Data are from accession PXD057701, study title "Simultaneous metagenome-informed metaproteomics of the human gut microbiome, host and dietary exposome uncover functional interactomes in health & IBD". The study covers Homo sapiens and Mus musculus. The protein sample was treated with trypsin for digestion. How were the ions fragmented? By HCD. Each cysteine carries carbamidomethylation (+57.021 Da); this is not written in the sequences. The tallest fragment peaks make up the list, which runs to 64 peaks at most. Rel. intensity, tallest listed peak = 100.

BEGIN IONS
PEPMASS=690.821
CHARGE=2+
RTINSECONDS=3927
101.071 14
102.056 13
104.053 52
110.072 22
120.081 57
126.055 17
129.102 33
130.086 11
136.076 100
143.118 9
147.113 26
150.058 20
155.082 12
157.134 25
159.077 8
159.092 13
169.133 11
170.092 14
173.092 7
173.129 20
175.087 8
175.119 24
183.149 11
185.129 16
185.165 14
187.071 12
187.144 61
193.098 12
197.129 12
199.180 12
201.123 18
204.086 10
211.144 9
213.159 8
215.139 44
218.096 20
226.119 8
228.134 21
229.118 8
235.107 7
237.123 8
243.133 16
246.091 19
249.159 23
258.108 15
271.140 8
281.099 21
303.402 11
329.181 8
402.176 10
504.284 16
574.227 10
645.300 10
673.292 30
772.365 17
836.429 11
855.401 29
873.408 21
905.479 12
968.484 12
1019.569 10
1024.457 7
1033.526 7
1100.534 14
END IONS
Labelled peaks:
* 104.053 = imm. M
* 110.072 = imm. H
* 136.076 = imm. Y
* 150.058 = y(1)
* 237.123 = a(2)
* 281.099 = y(2)
* 329.181 = internal-TIN
* 402.176 = b(3)
* 574.227 = b(5)
* 645.300 = a(6)
* 673.292 = b(6)
* 772.365 = b(7)
* 855.401 = b(8)-H2O
* 873.408 = b(8)
* 968.484 = b(9)-H2O
* 1100.534 = b(10)
Assignment: TYHDGVVTINMM (0.99)
PTMs: none
Calculated mass: 1379.6214 Da
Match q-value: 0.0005
Protein match: Complement factor D (Cfd, P03953)
Organism: Mus musculus
Observed mass: 1379.627 Da
Specificity: one end was not made by the enzyme
Stretches of unproven order: T1-H3, D4-G5, I9-N10